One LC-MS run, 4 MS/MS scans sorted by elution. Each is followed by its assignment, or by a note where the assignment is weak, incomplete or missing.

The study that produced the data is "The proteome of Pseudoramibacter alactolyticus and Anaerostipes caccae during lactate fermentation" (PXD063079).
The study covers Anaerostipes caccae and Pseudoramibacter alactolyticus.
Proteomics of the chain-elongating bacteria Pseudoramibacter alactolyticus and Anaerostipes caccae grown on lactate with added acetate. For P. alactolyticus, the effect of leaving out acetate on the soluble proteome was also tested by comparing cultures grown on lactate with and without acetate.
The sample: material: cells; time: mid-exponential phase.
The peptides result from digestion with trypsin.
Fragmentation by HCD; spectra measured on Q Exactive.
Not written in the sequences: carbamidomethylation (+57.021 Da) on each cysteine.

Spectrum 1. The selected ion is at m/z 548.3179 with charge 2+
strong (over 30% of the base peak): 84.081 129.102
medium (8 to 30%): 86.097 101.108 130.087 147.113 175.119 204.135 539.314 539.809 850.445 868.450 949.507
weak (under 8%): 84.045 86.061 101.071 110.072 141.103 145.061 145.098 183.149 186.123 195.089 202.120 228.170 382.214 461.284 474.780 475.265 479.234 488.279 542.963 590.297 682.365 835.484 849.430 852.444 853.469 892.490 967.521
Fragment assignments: 147.113 y1 | 868.450 y8 | 967.521 y9 | 228.170 b2 | 949.507 b9 | 475.265 b9^2+ | 129.102 y1-H2O | 130.087 y1-NH3 | 850.445 y8-H2O | 101.108 a1 | 539.314 p-H2O^2+ | 539.809 p-NH3^2+ | 479.234 int. FTMV | 84.081 immonium K-NH3
Suggested sequence: KVAAFTMVTK
Assignment confidence: 50%
Lower-ranked matches: something else - 50%
Measured neutral mass: 1094.621 Da

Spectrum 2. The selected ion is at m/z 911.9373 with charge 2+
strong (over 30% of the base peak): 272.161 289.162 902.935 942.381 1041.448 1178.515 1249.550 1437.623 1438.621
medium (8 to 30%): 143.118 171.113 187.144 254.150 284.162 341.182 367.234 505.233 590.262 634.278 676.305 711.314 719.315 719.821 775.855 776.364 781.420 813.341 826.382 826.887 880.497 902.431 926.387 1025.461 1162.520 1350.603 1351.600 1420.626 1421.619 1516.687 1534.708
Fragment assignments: no assignments
Suggested sequence: none found
Measured neutral mass: 1821.860 Da

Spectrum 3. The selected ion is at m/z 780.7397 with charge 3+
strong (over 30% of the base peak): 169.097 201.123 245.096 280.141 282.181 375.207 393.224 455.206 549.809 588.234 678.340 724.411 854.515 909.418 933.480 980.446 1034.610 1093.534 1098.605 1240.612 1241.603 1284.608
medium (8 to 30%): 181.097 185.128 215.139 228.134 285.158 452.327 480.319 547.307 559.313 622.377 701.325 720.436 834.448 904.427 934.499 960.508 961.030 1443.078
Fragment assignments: no assignments
Suggested sequence: not identified
Measured neutral mass: 2339.197 Da

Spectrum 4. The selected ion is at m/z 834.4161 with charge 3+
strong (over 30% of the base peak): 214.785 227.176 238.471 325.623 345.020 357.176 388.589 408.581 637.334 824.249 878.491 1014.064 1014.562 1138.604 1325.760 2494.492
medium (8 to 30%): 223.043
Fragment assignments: 637.334 y5 | 878.491 y7 | 1138.604 y9 | 227.176 b2
Suggested sequence: LLIYGDM[+15.9949]EPDSILM[+15.9949]QLSDIFR
Assignment confidence: 60%
Lower-ranked matches: something else - 40%
Measured neutral mass: 2500.226 Da